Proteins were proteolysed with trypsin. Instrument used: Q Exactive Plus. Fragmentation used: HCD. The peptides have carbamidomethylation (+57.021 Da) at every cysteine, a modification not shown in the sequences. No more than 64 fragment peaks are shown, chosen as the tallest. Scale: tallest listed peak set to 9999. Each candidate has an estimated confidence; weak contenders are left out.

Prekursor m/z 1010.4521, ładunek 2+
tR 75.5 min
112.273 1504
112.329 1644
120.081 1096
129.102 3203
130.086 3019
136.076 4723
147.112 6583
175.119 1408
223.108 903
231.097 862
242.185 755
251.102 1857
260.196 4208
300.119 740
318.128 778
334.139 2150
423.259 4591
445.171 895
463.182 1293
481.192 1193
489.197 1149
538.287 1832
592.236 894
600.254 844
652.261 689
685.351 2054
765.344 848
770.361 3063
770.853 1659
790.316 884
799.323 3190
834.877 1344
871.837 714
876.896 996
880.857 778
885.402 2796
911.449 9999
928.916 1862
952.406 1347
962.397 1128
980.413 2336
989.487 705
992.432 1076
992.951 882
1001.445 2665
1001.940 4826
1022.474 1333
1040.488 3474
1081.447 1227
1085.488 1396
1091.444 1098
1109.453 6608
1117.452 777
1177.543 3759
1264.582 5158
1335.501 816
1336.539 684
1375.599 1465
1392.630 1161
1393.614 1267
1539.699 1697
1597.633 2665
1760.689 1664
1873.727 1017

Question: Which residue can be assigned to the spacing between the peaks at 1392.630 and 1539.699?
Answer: Observed 147.069, residue mass 147.068, matched to phenylalanine (F).

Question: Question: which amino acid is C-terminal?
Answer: Lysine (K).

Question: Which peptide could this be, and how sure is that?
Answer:
  YSTEFQSHEPEFDYLK (confidence 99%)

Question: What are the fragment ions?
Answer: y7 = 911.449 | b9 = 1109.453 | y1 = 147.112 | y10 = 1264.582 | p-NH3^2 = 1001.940 | Imm-Y = 136.076 | y3 = 423.259 | y2 = 260.196 | y9 = 1177.543 | y8 = 1040.488 | y1-H2O = 129.102 | b13^2 = 799.323 | y12^2 = 770.361 | y1-NH3 = 130.086 | y14^2 = 885.402 | p-H2O^2 = 1001.445 | b13 = 1597.633 | b8 = 980.413 | b3-H2O = 334.139 | y5 = 685.351 | y15^2 = 928.916 | b2 = 251.102 | y4 = 538.287 | y12 = 1539.699 | b14 = 1760.689 | y11-NH3 = 1375.599 | a8 = 952.406 | y13^2 = 834.877 | y8-H2O = 1022.474 | b4-H2O = 463.182 | b4 = 481.192 | y11 = 1392.630 | internal PEFD = 489.197 | b8-H2O = 962.397 | b9-H2O = 1091.444 | Imm-F = 120.081 | y14-NH3^2 = 876.896 | a2 = 223.108 | b13-H2O^2 = 790.316 | internal TE = 231.097 | internal PEFDYL = 765.344 | b14^2 = 880.857 | internal STE = 318.128 | y2-H2O = 242.185 | internal STE-H2O = 300.119 | b14-H2O^2 = 871.837 | internal PEFDY = 652.261

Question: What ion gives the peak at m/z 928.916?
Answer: mz=928.916; ion=y15^2; description=the last 15 residues (STEFQSHEPEFDYLK), charge 2+